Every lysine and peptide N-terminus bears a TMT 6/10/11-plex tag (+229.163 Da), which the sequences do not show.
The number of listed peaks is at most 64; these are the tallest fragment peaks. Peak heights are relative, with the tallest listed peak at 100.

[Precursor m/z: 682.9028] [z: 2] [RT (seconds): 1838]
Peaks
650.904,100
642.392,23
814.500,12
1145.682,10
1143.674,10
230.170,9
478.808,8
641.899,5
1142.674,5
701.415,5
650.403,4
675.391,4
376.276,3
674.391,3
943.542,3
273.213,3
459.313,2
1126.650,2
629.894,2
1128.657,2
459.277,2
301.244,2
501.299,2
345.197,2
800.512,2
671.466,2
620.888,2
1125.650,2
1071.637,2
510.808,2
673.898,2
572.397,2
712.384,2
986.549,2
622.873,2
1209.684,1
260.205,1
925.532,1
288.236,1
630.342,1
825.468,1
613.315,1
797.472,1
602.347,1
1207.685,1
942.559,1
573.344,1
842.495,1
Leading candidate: DREVIM(ox)K [very likely]
Modifications: oxidation on M6
Elemental formula: C53[13C]8H107N13[15N]2O17S
Theoretical neutral mass: 1363.7899 Da
Precursor mass error: +0.8 ppm
Bonds covered: 5 of 6
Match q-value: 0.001
Observed mass: 1363.791 Da
Assignments: 650.904 = parent-CH4SO++, 814.500 = a5, 230.170 = whole tag, 478.808 = y6-CH4SO++, 376.276 = y1, 674.391 = parent-NH3++, 459.313 = y2-CH4SO, 501.299 = b2, 345.197 = b1, 800.512 = y5-CH4SO, 671.466 = y4-CH4SO, 510.808 = y6++, 673.898 = parent-H2O++, 572.397 = y3-CH4SO, 712.384 = b4-NH3, 925.532 = b6-CH4SO, 630.342 = b3, 825.468 = b5-NH3, 613.315 = b3-NH3, 602.347 = a3, 842.495 = b5

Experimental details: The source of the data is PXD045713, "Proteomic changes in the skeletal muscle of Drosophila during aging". Organism(s): Drosophila melanogaster. Recorded for this sample: run type: fraction series; strain: w1118; material: thorax (skeletal muscle), male; mixed conditions: age 1 week and 8 weeks; fraction: 13. Peptides were produced with trypsin as the protease. Fragment spectra were generated by HCD and measured on Orbitrap Fusion.